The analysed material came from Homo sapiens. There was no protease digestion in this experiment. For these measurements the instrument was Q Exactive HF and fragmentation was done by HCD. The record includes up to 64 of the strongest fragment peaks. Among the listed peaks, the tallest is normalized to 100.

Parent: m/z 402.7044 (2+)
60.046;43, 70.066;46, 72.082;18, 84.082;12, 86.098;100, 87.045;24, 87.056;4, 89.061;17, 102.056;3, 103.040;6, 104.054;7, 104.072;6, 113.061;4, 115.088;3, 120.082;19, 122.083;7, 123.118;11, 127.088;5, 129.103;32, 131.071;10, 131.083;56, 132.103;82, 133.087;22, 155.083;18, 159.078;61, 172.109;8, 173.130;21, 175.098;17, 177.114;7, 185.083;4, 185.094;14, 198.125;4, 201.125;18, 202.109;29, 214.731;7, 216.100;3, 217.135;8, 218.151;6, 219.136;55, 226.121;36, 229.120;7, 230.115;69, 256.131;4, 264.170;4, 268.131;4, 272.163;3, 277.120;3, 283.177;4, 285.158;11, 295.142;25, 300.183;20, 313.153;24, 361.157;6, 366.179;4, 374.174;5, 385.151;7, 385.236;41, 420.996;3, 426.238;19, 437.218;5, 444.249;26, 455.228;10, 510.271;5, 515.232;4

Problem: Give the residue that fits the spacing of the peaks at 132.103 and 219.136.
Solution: Difference 87.033, in line with serine (S) (residue mass 87.032).

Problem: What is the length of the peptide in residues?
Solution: 9 residues.

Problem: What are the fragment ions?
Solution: 132.103 = y1+ +L, 219.136 = y2+ +S, 444.249 = y5+ +PGA, 159.078 = b2+ +SA, 230.115 = b3+ +A, 361.157 = b4+ +M, 515.232 = b6+ +PG, 201.125 = y2-H2O+, 272.163 = y3-H2O+, 426.238 = y5-H2O+, 60.046 = a1+, 131.083 = a2+, 127.088 = int. PG-CO, 155.083 = int. PG, 216.100 = int. GAS, 226.121 = int. PGA, 313.153 = int. PGAS, 70.066 = imm P, 86.098 = imm L/I, 104.054 = imm M

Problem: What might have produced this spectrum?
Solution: SAAMPGASL (confidence 0.98)

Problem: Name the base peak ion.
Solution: m/z 86.098 corresponds to imm L/I, i.e. the immonium ion of leucine or isoleucine.

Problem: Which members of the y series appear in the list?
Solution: y1, y2 and y5.

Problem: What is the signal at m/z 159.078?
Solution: Identity of m/z 159.078: b2+ - the first 2 residues (SA), charge 1+.

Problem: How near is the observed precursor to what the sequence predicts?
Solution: The error is +11.8 ppm, given a calculated m/z of 402.6996.